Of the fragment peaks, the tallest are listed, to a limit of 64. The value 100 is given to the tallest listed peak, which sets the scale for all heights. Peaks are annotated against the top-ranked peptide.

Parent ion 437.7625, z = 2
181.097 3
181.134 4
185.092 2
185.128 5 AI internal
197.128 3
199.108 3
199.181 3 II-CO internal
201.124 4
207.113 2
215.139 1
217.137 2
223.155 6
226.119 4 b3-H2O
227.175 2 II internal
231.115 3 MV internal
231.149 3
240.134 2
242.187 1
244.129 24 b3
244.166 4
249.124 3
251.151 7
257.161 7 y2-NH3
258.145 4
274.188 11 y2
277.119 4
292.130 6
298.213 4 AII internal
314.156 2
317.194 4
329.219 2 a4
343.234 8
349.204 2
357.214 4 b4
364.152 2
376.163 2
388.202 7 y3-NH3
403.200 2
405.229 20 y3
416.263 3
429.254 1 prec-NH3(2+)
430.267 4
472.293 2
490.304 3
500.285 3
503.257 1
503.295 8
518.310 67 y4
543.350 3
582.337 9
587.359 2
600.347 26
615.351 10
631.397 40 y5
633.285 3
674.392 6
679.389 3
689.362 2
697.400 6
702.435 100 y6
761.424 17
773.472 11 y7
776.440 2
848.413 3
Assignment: TAAIIMVR (near certain, 99%)
PTMs: none; Theoretical neutral mass: 873.5106 Da; Share of listed intensity explained: 61%; Cleavages seen: 6 of 7; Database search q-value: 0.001; Protein match: General negative regulator of transcription subunit 1 (CDC39, P25655); Position in protein: 1138-1145; Species: Saccharomyces cerevisiae; Measured neutral mass: 873.510 Da; Stretches of unproven order: V7-R8

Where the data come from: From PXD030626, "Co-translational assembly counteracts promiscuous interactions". Biological source: Saccharomyces cerevisiae. Recorded for this sample: material: affinity pull-down eluate. Digestion was done with trypsin. The instrument used was Orbitrap Fusion Lumos. Charge deconvolution was applied to those fragments whose charge was readable.